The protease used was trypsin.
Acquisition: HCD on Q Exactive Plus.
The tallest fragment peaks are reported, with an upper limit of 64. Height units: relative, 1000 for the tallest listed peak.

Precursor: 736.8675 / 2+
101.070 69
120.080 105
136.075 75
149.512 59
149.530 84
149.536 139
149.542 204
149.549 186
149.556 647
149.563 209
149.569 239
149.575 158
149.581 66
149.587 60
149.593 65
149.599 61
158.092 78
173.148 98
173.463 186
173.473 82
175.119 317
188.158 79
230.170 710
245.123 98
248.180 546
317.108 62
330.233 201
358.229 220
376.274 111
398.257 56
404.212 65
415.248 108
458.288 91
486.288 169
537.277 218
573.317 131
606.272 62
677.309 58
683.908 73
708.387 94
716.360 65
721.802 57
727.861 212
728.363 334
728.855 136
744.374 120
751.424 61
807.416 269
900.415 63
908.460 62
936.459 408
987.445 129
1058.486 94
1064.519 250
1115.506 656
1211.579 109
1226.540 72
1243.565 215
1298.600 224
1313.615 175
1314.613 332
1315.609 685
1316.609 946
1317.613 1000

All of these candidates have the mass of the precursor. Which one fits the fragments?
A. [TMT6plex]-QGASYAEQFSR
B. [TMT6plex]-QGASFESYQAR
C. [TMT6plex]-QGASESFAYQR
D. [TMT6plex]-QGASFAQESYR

Select A ([TMT6plex]-QGASYAEQFSR).

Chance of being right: 99%
Annotation:
* 101.070 = Imm-Q
* 120.080 = Imm-F
* 136.075 = Imm-Y
* 158.092 = y1-17
* 175.119 = y1
* 230.170 = intact tag
* 245.123 = y2-17
* 330.233 = a1
* 358.229 = b1
* 415.248 = b2
* 458.288 = a3
* 486.288 = b3
* 537.277 = y4
* 573.317 = b4
* 727.861 = prec-18^2
* 728.363 = prec-17^2
* 807.416 = b6
* 900.415 = y7
* 908.460 = a7
* 936.459 = b7
* 987.445 = y8
* 1058.486 = y9
* 1064.519 = b8
* 1115.506 = y10
* 1211.579 = b9
* 1298.600 = b10